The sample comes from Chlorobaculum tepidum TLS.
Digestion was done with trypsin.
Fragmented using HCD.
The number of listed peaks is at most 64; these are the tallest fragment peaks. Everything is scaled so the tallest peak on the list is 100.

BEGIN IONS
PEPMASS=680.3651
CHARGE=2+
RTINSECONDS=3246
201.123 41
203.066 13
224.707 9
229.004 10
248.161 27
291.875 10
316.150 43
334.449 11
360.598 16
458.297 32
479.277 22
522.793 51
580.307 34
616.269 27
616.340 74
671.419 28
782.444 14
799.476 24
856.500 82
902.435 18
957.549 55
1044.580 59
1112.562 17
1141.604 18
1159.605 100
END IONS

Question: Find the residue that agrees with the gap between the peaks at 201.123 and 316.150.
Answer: Gap 115.027: aspartate (D), residue mass 115.027.

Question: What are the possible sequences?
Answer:
- SLDSTGQGRPLTK | confident

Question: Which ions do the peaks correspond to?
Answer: 248.161 y2, 458.297 y4, 671.419 y6, 799.476 y7, 856.500 y8, 957.549 y9, 479.277 y9²⁺, 1044.580 y10, 522.793 y10²⁺, 1159.605 y11, 580.307 y11²⁺, 201.123 b2, 316.150 b3, 902.435 b9, 1112.562 b11, 782.444 y7-NH3, 1141.604 y11-H2O, 203.066 internal DS

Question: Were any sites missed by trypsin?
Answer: No site was missed.

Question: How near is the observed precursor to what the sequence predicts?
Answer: Theory gives m/z 680.3650; the error is then +0.2 ppm.

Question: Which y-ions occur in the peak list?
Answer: y2, y4, y6, y7, y8, y9, y10 and y11.

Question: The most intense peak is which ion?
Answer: That peak, m/z 1159.605, is y11: the last 11 residues (DSTGQGRPLTK), charge 1+.